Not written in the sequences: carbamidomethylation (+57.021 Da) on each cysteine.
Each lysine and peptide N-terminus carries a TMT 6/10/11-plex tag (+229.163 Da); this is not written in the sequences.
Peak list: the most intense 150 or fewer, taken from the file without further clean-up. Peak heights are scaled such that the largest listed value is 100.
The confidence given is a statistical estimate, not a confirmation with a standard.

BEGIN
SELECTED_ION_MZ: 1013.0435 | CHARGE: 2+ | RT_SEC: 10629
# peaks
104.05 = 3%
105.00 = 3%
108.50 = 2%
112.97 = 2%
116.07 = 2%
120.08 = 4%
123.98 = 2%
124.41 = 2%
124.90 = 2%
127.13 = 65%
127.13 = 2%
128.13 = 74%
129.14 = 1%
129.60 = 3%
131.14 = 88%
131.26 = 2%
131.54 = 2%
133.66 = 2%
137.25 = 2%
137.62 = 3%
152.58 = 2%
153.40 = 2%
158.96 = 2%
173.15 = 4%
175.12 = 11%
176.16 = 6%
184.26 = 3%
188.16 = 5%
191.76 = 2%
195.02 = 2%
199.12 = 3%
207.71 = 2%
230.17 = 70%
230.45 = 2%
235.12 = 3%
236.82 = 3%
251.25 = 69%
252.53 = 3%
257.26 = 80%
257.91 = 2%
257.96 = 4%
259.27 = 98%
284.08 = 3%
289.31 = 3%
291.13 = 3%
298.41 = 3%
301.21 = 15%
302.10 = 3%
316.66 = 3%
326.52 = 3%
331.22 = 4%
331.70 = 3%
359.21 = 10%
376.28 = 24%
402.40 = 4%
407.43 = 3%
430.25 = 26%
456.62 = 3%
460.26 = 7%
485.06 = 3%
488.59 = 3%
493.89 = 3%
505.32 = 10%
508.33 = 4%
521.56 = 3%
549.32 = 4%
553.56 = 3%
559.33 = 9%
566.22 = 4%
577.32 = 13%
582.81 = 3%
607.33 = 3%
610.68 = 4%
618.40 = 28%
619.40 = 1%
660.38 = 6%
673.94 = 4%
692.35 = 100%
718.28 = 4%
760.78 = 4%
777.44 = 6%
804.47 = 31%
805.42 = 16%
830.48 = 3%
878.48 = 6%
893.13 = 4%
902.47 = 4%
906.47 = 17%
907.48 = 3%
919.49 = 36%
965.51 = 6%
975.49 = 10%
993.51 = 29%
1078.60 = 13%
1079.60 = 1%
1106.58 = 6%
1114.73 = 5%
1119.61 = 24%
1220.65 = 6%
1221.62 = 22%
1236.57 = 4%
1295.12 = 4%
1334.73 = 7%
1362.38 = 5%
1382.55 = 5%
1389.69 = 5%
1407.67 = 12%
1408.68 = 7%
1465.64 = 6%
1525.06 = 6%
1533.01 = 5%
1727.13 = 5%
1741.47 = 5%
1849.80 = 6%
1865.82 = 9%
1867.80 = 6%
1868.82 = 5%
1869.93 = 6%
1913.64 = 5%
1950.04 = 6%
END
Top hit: AEFDLTSLN(deam)ADLEK (secure, 99%)
Modifications: deamidation on N9
Share of listed intensity explained: 56%
Cleavages seen: 12 of 13
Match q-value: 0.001
Ions assigned: {"376.28": "y_1", "505.32": "y_2", "618.40": "y_3", "804.47": "y_5", "919.49": "y_6", "1119.61": "y_8", "1220.65": "y_9", "301.21": "b_1", "430.25": "b_2", "577.32": "b_3", "692.35": "b_4", "805.42": "b_5", "906.47": "b_6", "993.51": "b_7", "1221.62": "b_9", "1407.67": "b_11", "902.47": "y_6-NH3", "975.49": "b_7-H2O", "549.32": "a_3", "777.44": "a_5", "878.48": "a_6", "302.10": "internal-N(deam)AD", "120.08": "immonium F", "230.17": "tag ion", "127.13": "tag reporter", "127.13": "tag reporter", "128.13": "tag reporter", "129.14": "tag reporter", "131.14": "tag reporter", "619.40": "y_3 isotope", "907.48": "b_6 isotope", "1408.68": "b_11 isotope"}

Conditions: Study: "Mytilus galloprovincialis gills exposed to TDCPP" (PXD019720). The biological material was derived from Mytilus galloprovincialis. Sample details: run type: fraction series; material: gills; mixed conditions: control, solvent control (acetone) and TDCPP 10 µg/L at 7 and 28 days; extract: high pH reversed-phase peptide fraction; fraction: fraction 4. The digestion used trypsin. Data were collected on LTQ Orbitrap Elite.